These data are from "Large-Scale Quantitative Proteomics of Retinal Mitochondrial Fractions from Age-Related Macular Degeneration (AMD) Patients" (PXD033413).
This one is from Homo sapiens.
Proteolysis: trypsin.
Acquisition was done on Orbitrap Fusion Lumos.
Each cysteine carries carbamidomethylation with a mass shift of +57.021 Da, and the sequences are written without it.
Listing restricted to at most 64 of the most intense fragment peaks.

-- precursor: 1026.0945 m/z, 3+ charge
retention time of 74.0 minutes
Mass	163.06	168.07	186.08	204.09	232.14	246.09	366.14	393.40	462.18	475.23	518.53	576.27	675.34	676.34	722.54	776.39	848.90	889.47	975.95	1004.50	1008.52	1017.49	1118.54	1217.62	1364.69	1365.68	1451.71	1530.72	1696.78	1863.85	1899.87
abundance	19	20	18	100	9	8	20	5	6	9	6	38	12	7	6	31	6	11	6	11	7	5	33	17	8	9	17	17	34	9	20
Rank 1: N(+1378.48)MSFVNDLTVTQDGR at M+1 90%
PTMs: an N-glycan of composition HexNAc2Hex6 on N1; Monoisotopic mass: 3074.2643 Da; Matched intensity: 82%; Bond coverage: 11 of 14; Taxon: Homo sapiens; Precursor neutral mass: 3075.262 Da (M+1 peak); Order not fixed by the main ion series: N1-M2, Q12-D13, G14-R15
Peaks accounted for: 168.07 oxonium HexNAc-2H2O; 186.08 oxonium HexNAc-H2O; 204.09 oxonium HexNAc; 232.14 y(2)+; 246.09 b(2)+; 366.14 oxonium HexHexNAc; 462.18 b(4)-H2O+; 475.23 y(4)+; 576.27 y(5)+; 675.34 y(6)+; 776.39 y(7)+; 848.90 Y0++; 889.47 y(8)+; 1004.50 y(9)+; 1118.54 y(10)+; 1217.62 y(11)+; 1364.69 y(12)+; 1451.71 y(13)+; 1696.78 Y0+; 1899.87 Y1+